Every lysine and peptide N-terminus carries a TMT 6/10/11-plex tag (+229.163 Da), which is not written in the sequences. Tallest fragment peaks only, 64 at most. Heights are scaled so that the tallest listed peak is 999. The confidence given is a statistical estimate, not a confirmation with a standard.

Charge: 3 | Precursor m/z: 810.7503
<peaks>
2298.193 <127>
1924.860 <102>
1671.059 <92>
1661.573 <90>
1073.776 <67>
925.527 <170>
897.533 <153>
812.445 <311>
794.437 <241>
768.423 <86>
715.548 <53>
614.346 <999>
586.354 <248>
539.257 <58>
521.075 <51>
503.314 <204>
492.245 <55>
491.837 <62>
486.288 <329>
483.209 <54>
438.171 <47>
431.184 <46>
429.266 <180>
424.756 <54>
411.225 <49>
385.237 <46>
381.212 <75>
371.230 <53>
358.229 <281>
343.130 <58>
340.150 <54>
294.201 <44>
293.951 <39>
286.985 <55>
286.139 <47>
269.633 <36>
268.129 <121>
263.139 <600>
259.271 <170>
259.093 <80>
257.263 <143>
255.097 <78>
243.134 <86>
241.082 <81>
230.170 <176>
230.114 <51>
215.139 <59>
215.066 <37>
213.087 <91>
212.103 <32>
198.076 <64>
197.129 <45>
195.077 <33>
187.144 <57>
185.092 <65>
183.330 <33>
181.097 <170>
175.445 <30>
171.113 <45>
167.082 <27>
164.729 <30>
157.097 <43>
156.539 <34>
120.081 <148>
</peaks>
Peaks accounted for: y2 +PF 263.139; b1 +Q 358.229; b2 +A 429.266; b3 +G 486.288; b4 +Q 614.346; b6 +PT 812.445; b7 +I 925.527; b6-18 794.437; a4 586.354; a7 897.533; internal PS-28 157.097; internal PS-18 167.082; internal PS 185.092; internal TI-28 187.144; internal TI-18 197.129; internal NP 212.103; internal TI 215.139; internal EE-18 241.082; internal IE 243.134; internal EE 259.093; internal PST-18 268.129; internal PST 286.139; immonium F 120.081; whole tag 230.170
Possible identities:
* QAGQPTIPSTIEEELETNPF, 90%
PTMs: only the fixed ones; Chemical formula: C104[13C]4H169N24[15N]O38; Calculated mass: 2429.2165 Da; Error: +5.2 ppm; Cleavages seen: 7 of 19; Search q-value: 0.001; From protein: hydroxyacylglutathione hydrolase (KIW84_021973, A0A9D5B4P6); Species: Pisum sativum; Specificity: one end was not made by the enzyme; Residues the ladder does not order: P5-T6, P8-N18, P19-F20

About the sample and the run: Taxon: Lathyrus oleraceus subsp. oleraceus. Recorded for this sample: material: seed protein isolate. Digestion was done with trypsin. Spectra were acquired on Q Exactive.